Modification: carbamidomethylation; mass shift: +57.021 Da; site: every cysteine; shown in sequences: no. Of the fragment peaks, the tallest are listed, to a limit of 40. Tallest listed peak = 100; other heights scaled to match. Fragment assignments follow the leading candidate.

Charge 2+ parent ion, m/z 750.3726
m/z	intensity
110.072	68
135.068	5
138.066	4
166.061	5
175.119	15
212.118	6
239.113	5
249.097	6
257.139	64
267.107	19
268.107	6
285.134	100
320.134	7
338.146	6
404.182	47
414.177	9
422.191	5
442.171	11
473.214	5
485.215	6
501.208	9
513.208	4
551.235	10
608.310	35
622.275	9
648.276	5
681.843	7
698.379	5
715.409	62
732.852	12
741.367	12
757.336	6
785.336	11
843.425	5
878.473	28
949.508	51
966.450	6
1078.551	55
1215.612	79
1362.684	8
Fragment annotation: {"175.119": "y1+ +R", "715.409": "y7+", "878.473": "y8+ +Y", "949.508": "y9+ +A", "1078.551": "y10+ +E", "1215.612": "y11+ +H", "608.310": "y11++", "1362.684": "y12+ +F", "681.843": "y12++", "285.134": "b2+ +HF", "422.191": "b3+ +H", "551.235": "b4+ +E", "622.275": "b5+ +A", "785.336": "b6+ +Y", "698.379": "y7-NH3+", "404.182": "b3-H2O+", "257.139": "a2+", "757.336": "a6+", "741.367": "parent-H2O++", "239.113": "internal HE-CO", "249.097": "internal HE-H2O", "267.107": "internal HE", "320.134": "internal HEA-H2O", "338.146": "internal HEA", "414.177": "internal FHE", "485.215": "internal FHEA", "501.208": "internal HEAY", "110.072": "imm(H)"}
Assignment: HFHEAYPGSVVTR - secure
Modifications: none | Precursor mass error: -0.7 ppm | Cleavages seen: 7 of 12 | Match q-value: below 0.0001 | From protein: Osmosensitive cation channel TMEM63C (TMEM63C, Q9P1W3) | Residues: 240-252 | Measured neutral mass: 1498.731 Da

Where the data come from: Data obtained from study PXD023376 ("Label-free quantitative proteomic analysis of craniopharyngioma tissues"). Biological source: Homo sapiens. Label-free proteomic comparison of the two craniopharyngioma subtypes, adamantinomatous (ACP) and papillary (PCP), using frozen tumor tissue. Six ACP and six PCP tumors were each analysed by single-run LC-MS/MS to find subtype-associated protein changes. Conditions of this sample: material: tumor tissue; clinical group: adamantinomatous craniopharyngioma. Proteins were digested with trypsin. The mass spectrometer used was Q Exactive Plus, with HCD as the fragmentation method.